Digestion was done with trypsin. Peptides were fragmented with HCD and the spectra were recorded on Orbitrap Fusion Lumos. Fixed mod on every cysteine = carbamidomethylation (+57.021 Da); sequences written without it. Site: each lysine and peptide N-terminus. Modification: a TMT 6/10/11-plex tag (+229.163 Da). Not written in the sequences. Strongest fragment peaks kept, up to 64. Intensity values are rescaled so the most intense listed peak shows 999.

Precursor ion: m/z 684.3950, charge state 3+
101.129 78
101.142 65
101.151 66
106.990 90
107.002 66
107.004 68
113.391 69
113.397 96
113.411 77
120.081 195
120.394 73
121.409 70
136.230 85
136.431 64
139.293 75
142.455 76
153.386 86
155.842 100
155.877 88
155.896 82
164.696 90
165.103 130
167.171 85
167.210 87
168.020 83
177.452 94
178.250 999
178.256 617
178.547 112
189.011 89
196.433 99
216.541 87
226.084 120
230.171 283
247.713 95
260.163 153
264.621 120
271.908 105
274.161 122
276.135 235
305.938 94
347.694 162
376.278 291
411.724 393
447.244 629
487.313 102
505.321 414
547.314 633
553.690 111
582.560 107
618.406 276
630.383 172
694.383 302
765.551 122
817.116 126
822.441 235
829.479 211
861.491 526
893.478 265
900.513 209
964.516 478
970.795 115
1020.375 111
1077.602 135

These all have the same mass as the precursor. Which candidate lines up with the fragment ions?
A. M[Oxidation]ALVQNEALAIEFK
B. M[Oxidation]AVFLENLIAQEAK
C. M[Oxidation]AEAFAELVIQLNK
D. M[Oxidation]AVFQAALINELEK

M[Oxidation]AVFQAALINELEK, listed as D.

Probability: 0.99
Annotation: 547.314 = b3; 861.491 = y5; 964.516 = b7; 505.321 = y2; 694.383 = b4; 376.278 = y1; 230.171 = whole tag; 618.406 = y3; 893.478 = b6; 822.441 = b5; 829.479 = y13-NH3++; 900.513 = b7-CH4SO; 120.081 = imm(F); 630.383 = b4-CH4SO; 1077.602 = b8; 487.313 = y2-H2O